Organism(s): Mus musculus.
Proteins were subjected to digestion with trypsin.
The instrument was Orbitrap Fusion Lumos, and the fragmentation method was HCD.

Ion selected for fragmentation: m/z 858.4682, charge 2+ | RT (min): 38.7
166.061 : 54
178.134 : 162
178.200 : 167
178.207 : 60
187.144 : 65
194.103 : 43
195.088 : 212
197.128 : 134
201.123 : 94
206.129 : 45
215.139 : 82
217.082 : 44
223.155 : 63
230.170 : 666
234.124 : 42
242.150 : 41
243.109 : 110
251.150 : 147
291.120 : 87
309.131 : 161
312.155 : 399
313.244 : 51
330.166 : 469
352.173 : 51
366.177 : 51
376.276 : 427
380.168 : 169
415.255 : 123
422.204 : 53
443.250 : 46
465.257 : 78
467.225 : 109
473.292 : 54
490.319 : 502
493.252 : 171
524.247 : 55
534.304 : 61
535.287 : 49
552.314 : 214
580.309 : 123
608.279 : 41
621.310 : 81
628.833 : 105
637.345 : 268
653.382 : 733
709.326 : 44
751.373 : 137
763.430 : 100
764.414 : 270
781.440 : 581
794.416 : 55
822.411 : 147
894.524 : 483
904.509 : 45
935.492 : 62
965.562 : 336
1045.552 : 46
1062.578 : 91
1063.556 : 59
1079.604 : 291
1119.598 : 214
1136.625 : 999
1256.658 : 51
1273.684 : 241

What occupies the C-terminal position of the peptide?
Lysine, written K.

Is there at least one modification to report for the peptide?
Yes, the peptide is modified: a TMT 6/10/11-plex tag on K13.

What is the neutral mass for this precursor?
In daltons, 1714.922, from (m/z − 1.00728) × 2.

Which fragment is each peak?
a2+ = 187.14; HG internal = 195.09; b2-H2O+ = 197.13; b2+ = 215.14; TD internal = 217.08; IH-CO internal = 223.16; tag ion = 230.17; LQ internal = 242.15; GNA internal = 243.11; IH internal = 251.15; HGN internal = 309.13; b3-H2O+ = 312.16; b3+ = 330.17; DIH internal = 366.18; y1+ = 376.28; HGNA internal = 380.17; a4+ = 415.26; b4+ = 443.25; TDIH internal = 467.23; y2-NH3+ = 473.29; y2+ = 490.32; a5+ = 552.31; b5+ = 580.31; y9-NH3++ = 628.83; y9++ = 637.35; y3+ = 653.38; b7+ = 751.37; y4-H2O+ = 763.43; y4-NH3+ = 764.41; y4+ = 781.44; a8+ = 794.42; b8+ = 822.41; y5+ = 894.52; b9+ = 935.49; y6+ = 965.56; b10-H2O+ = 1045.55; y7-NH3+ = 1062.58; b10+ = 1063.56; y7+ = 1079.60; y8-NH3+ = 1119.60; y8+ = 1136.63; y9-NH3+ = 1256.66; y9+ = 1273.68

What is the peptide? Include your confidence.
LTDIHGNALQYNK(tmt)
Confidence: 0.99

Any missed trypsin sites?
None present.

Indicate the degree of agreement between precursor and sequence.
Theory gives m/z 858.4675; the error is then +0.8 ppm.

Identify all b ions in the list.
b2, b3, b4, b5, b7, b8, b9 and b10.

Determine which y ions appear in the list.
y1, y2, y3, y4, y5, y6, y7, y8 and y9.